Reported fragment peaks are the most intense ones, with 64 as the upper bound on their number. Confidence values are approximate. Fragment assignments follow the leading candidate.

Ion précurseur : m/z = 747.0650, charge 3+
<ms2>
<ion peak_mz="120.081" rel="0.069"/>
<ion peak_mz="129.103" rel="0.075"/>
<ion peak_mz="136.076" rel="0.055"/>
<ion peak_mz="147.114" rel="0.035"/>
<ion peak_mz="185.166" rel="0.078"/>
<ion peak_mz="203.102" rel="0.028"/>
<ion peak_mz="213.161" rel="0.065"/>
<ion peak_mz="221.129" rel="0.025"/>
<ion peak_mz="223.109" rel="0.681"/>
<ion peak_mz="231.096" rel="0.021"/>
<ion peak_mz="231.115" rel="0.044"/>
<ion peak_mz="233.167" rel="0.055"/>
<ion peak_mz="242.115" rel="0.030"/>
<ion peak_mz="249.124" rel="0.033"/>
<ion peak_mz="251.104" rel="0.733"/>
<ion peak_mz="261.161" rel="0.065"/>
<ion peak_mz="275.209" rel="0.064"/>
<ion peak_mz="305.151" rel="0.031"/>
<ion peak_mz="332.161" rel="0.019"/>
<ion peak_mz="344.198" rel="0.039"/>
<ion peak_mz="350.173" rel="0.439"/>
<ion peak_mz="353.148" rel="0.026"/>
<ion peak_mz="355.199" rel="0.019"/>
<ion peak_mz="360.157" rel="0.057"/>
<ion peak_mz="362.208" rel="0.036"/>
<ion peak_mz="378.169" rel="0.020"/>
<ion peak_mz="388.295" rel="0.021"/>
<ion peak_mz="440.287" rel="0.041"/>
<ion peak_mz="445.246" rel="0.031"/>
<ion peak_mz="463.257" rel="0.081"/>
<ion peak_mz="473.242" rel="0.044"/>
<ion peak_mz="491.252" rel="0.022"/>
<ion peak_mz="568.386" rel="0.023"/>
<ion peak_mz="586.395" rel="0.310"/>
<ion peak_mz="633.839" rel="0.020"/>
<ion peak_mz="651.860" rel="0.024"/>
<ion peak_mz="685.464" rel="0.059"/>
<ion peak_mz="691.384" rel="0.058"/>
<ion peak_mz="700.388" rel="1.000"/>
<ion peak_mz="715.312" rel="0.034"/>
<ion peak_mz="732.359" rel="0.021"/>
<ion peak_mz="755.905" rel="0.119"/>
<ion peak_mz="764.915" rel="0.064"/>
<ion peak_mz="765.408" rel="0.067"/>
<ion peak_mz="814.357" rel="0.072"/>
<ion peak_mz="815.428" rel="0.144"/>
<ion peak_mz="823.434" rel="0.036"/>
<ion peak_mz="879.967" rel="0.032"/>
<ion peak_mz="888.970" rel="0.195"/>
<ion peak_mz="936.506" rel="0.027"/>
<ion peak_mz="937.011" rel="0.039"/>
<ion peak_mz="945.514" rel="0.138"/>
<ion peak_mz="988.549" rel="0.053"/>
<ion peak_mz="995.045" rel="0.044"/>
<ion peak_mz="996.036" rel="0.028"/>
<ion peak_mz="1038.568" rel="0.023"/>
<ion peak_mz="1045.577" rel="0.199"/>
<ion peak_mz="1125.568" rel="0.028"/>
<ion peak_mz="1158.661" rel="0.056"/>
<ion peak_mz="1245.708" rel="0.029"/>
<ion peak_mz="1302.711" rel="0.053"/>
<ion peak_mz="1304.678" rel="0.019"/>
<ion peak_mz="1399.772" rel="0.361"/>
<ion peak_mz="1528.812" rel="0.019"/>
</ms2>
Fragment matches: {"147.114": "y1 +K", "275.209": "y2 +K", "388.295": "y3 +L", "586.395": "y5 +PT", "685.464": "y6 +V", "988.549": "y8 +C[+71.0371]E", "1045.577": "y9 +G", "1158.661": "y10 +L", "1302.711": "y12 +GS", "651.860": "y12²⁺", "1399.772": "y13 +P", "700.388": "y13²⁺", "1528.812": "y14 +E", "764.915": "y14²⁺", "815.428": "y15²⁺ +T", "888.970": "y16²⁺ +F", "945.514": "y17²⁺ +L", "995.045": "y18²⁺ +V", "251.104": "b2 +SY", "350.173": "b3 +V", "463.257": "b4 +L", "129.103": "y1-H2O", "568.386": "y5-H2O", "691.384": "y13-H2O²⁺", "755.905": "y14-H2O²⁺", "879.967": "y16-H2O²⁺", "936.506": "y17-H2O²⁺", "332.161": "b3-H2O", "445.246": "b4-H2O", "223.109": "a2", "185.166": "internal VL-CO", "213.161": "internal VL", "221.129": "internal FT-CO", "231.115": "internal FT-H2O", "233.167": "internal LF-CO", "242.115": "internal PGS", "249.124": "internal FT", "261.161": "internal LF", "344.198": "internal LFT-H2O", "355.199": "internal PGSL", "360.157": "internal FTE-H2O", "362.208": "internal LFT", "378.169": "internal FTE", "440.287": "internal PTLK", "491.252": "internal LFTE", "120.081": "imm F", "136.076": "imm Y", "937.011": "y17-H2O²⁺ iso1"}
Proposed peptide: SYVLFTEPGSLGC[+71.0371]EVPTLKK
Certainty: 99%
Modifications: propionamide on C13
Chemical formula: C102H163N23O31S
Calculated monoisotopic mass: 2238.1606 Da
Mass error: +5.6 ppm
Matched intensity: 92%
Measured neutral mass: 2238.173 Da

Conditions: The material is from Desulfofundulus sp. TPOSR. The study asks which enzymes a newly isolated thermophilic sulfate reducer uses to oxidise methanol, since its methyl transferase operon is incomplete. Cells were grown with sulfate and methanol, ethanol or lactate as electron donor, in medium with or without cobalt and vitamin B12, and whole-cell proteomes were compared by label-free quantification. Experimental condition: strain: TPOSR (DSM 110707); genome: GCF_011393055.1; material: cells; treatment: lactate (20 mM) as electron donor; time: mid-exponential phase. The sample was digested using trypsin. The spectra come from Orbitrap Exploris 480, and fragmentation was by HCD.